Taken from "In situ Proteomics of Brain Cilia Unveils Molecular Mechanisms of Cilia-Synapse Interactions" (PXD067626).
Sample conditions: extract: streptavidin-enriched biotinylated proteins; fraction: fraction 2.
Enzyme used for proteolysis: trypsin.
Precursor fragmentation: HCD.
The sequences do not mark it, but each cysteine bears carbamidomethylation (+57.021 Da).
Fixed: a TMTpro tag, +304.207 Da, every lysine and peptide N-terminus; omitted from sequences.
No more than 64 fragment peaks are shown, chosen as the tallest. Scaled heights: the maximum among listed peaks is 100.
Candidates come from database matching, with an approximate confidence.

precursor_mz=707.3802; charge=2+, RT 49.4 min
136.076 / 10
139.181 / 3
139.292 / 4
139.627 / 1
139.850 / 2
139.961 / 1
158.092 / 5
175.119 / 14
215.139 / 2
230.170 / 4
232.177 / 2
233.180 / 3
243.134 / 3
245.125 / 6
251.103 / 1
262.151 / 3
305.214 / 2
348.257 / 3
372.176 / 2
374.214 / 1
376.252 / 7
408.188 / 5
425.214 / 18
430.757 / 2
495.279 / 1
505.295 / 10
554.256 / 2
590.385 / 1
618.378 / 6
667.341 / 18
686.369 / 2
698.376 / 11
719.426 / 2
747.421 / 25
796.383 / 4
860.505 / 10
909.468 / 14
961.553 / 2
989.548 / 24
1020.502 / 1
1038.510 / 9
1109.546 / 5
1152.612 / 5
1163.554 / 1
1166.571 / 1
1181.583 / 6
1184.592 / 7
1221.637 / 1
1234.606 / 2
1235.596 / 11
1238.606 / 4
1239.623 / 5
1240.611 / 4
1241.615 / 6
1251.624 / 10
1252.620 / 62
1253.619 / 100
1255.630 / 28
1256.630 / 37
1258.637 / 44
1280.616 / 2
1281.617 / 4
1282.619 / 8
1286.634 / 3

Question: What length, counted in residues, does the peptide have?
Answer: 9 amino acid residues.

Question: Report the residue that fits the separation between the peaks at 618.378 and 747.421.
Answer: The observed gap, 129.043, agrees with the residue mass of glutamate (E), 129.043.

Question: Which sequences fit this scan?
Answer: {"AEIELEYSR": "99%"}

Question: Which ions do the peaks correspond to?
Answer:
- imm. Y, 136.076
- y1-NH3, 158.092
- y1, 175.119
- y2-NH3, 245.125
- y2, 262.151
- intact tag, 305.214
- a1, 348.257
- internal EIE, 372.176
- b1, 376.252
- y3-NH3, 408.188
- y3, 425.214
- b2, 505.295
- y4, 554.256
- a3, 590.385
- b3, 618.378
- y5, 667.341
- p-H2O++, 698.376
- a4, 719.426
- b4, 747.421
- y6, 796.383
- b5, 860.505
- y7, 909.468
- a6, 961.553
- b6, 989.548
- y8-H2O, 1020.502
- y8, 1038.510
- b7, 1152.612
- b8-H2O, 1221.637

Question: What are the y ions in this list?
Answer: y1, y2, y3, y4, y5, y6, y7 and y8.

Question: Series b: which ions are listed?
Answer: b1, b2, b3, b4, b5, b6 and b7.

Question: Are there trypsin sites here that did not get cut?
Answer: The peptide contains none.

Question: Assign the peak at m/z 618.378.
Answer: At m/z 618.378 the ion is b3, which denotes the first 3 residues (AEI), charge 1+.